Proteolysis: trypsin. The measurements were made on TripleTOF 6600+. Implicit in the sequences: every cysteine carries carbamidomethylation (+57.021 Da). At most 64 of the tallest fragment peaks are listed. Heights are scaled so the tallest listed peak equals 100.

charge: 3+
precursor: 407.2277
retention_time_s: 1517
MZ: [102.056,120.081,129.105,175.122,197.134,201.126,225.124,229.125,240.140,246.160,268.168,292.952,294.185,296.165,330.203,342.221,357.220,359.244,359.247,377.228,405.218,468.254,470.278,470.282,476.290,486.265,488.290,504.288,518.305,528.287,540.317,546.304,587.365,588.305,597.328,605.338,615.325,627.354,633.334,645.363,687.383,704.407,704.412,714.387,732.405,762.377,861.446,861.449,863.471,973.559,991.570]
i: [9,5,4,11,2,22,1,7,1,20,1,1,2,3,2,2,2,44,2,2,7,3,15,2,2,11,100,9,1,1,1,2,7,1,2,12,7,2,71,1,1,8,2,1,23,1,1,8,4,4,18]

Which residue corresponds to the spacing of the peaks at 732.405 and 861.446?
Spacing 129.041 -> glutamate (E), residue mass 129.043.

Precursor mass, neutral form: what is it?
Computed: 1218.661 Da. Method: (m/z − 1.00728) × 3.

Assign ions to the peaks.
175.12 [y1 +R] | 246.16 [y2 +A] | 359.24 [y3 +L] | 488.29 [y4 +E] | 587.37 [y5 +V] | 294.19 [y5^2+] | 863.47 [y7 +EF] | 991.57 [y8 +K] | 229.13 [b2 +DI] | 357.22 [b3 +K] | 486.27 [b4 +E] | 633.33 [b5 +F] | 732.41 [b6 +V] | 861.45 [b7 +E] | 342.22 [y3-NH3] | 470.28 [y4-H2O] | 973.56 [y8-H2O] | 468.25 [b4-H2O] | 615.33 [b5-H2O] | 714.39 [b6-H2O] | 201.13 [a2] | 605.34 [a5] | 704.41 [a6] | 405.22 [internal-KEF] | 504.29 [internal-KEFV] | 518.31 [internal-IKEF] | 102.06 [E immonium] | 120.08 [F immonium]

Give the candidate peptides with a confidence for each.
1. DIKEFVELAR, 0.99

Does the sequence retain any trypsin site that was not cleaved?
The missed-cleavage count is 1, with no cut after K3.

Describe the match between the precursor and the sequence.
The m/z calculates to 407.2276, so the error is +0.4 ppm.